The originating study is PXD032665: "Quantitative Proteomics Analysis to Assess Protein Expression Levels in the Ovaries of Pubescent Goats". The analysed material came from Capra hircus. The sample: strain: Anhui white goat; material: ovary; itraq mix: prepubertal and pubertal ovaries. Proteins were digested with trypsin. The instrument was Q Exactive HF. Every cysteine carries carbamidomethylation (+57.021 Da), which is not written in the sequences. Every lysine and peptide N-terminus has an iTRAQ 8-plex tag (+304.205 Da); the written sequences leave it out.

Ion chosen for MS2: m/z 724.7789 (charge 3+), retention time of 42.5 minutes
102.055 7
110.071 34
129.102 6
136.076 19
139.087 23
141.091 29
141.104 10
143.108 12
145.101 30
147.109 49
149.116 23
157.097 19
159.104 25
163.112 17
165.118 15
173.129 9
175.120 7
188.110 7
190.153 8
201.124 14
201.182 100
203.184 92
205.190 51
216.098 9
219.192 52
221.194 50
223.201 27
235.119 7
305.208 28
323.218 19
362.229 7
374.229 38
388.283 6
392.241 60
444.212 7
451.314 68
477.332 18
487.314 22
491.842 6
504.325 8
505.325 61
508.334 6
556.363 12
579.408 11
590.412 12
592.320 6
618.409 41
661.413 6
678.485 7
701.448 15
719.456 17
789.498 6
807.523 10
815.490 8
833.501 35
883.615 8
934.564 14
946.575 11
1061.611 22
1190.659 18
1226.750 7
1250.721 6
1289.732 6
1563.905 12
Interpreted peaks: y_1 +K = 451.314; y_2 +K = 883.615; y_3²⁺ +V = 491.842; y_4²⁺ +E = 556.363; y_5 +D = 1226.750; b_1 +S = 392.241; b_2 +L = 505.325; b_3 +L = 618.409; b_4 +T = 719.456; b_5 +N = 833.501; b_6 +L = 946.575; b_7 +D = 1061.611; b_8 +E = 1190.659; b_9 +V = 1289.732; y_6-H2O²⁺ = 661.413; b_2-H2O = 487.314; b_4-H2O = 701.448; b_5-H2O = 815.490; a_2 = 477.332; a_3 = 590.412; imm(E) = 102.055; whole tag = 305.208
Candidates, best first:
  SLLTNLDEVKK	high
Modified residues: only the fixed ones
Chemical formula: C76[13C]21H170N23[15N]3O28
Calculated monoisotopic mass: 2171.3293 Da
Mass error: -6.7 ppm
Intensity explained: 35%
Bonds covered: 10 of 10
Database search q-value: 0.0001
Precursor neutral mass: 2171.315 Da
Order taken from the database: none